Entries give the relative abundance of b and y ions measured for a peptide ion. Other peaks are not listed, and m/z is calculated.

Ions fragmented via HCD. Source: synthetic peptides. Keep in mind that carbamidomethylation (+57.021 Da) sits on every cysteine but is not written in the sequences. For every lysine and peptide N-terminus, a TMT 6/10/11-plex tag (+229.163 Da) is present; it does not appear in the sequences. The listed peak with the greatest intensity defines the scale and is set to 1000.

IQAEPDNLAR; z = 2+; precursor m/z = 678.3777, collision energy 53
175.119|1000 <y1>
246.156|160 <y2>
343.254|660 <b1>
359.240|70 <y3>
471.313|670 <b2>
473.283|290 <y4>
542.350|240 <b3>
588.310|10 <y5>
671.393|150 <b4>
685.363|50 <y6>
883.472|40 <b6>

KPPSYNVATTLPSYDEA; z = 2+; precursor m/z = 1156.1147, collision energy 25
497.188|20 <y4>
587.428|330 <b1>
658.392|120 <b8 2+>
681.273|1000 <y6>
708.916|170 <b9 2+>
759.440|400 <b10 2+>
794.357|150 <y7>
815.982|530 <b11 2+>
864.508|20 <b12 2+>
868.566|10 <b4>
895.404|30 <y8>
908.024|70 <b13 2+>
989.556|30 <b14 2+>
996.452|20 <y9>
1031.629|20 <b5>
1047.070|170 <b15 2+>
1067.489|20 <y10>
1111.591|130 <b16 2+>
1145.672|30 <b6>
1244.740|70 <b7>
1315.777|80 <b8>
1416.825|60 <b9>
1517.873|70 <b10>
1630.957|260 <b11>
1724.801|40 <y16>

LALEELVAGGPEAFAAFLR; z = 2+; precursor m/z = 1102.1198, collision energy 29
175.119|230 <y1>
288.203|60 <y2>
343.254|500 <b1>
414.291|540 <b2>
435.271|80 <y3>
506.309|70 <y4>
527.375|440 <b3>
577.346|90 <y5>
656.418|500 <b4>
724.414|70 <y6>
785.461|750 <b5>
795.451|220 <y7>
898.545|900 <b6>
924.494|10 <y8>
997.613|1000 <b7>
1021.547|220 <y9>
1068.650|690 <b8>
1078.568|280 <y10>
1125.672|260 <b9>
1135.589|800 <y11>
1182.693|220 <b10>
1206.627|960 <y12>
1305.695|540 <y13>
1408.788|90 <b12>
1418.779|330 <y14>
1479.826|50 <b13>
1547.822|300 <y15>
1626.894|30 <b14>
1676.864|250 <y16>
1697.931|40 <b15>
1768.968|30 <b16>
1789.948|160 <y17>
1860.985|200 <y18>
1916.037|20 <b17>

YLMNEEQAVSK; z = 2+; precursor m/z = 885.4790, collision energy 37
376.276|460 <y1>
393.234|1000 <b1>
463.308|790 <y2>
506.318|760 <b2>
562.376|350 <y3>
633.413|350 <y4>
637.358|420 <b3>
751.401|290 <b4>
761.472|240 <y5>
880.444|360 <b5>
890.514|240 <y6>
1009.486|330 <b6>
1019.557|160 <y7>
1133.600|240 <y8>
1137.545|370 <b7>
1208.582|390 <b8>
1264.641|270 <y9>
1307.650|240 <b9>
1377.724|190 <y10>
1394.682|30 <b10>

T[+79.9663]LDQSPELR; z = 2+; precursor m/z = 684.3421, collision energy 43
175.119|900 <y1>
288.203|1000 <y2>
411.184|90 <b1>
479.254|80 <y8 2+>
514.298|250 <y4>
601.330|150 <y5>
639.295|70 <b3>
729.389|640 <y6>
844.416|180 <y7>
854.386|50 <b5>
957.500|100 <y8>

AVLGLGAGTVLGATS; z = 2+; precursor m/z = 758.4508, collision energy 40
106.050|20 <y1>
207.098|210 <y2>
301.207|230 <b1>
400.276|400 <b2>
513.360|380 <b3>
570.381|800 <b4>
683.465|640 <b5>
740.487|1000 <b6>
811.524|410 <b7>
868.545|370 <b8>
969.593|400 <b9>
1068.661|90 <b10>

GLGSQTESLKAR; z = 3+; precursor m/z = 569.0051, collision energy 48
175.119|960 <y1>
246.156|200 <y2>
287.192|1000 <b1>
400.276|660 <b2>
402.269|60 <y5 2+>
457.297|930 <b3>
544.329|560 <b4>
672.388|310 <b5>
773.435|80 <b6>
803.530|60 <y5>
902.478|100 <b7>
932.573|40 <y6>
989.510|50 <b8>
1033.620|50 <y7>

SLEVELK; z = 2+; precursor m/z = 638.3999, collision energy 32
317.202|560 <b1>
376.276|610 <y1>
430.286|400 <b2>
489.360|720 <y2>
559.329|1000 <b3>
618.402|610 <y3>
658.397|520 <b4>
717.471|680 <y4>
787.440|850 <b5>
846.513|460 <y5>
900.524|390 <b6>
959.597|410 <y6>

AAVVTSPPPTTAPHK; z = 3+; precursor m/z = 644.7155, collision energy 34
257.171|160 <y2 2+>
301.207|50 <b1>
305.697|470 <y3 2+>
341.216|60 <y4 2+>
372.244|100 <b2>
376.276|250 <y1>
391.740|50 <y5 2+>
471.313|360 <b3>
490.790|110 <y7 2+>
513.335|170 <y2>
539.316|570 <y8 2+>
570.381|290 <b4>
587.843|720 <y9 2+>
610.387|1000 <y3>
631.359|50 <y10 2+>
671.429|290 <b5>
681.424|140 <y4>
758.461|740 <b6>
782.472|110 <y5>
855.514|20 <b7>
883.520|70 <y6>
980.573|290 <y7>
1077.625|230 <y8>
1174.678|40 <y9>
1322.752|20 <b12>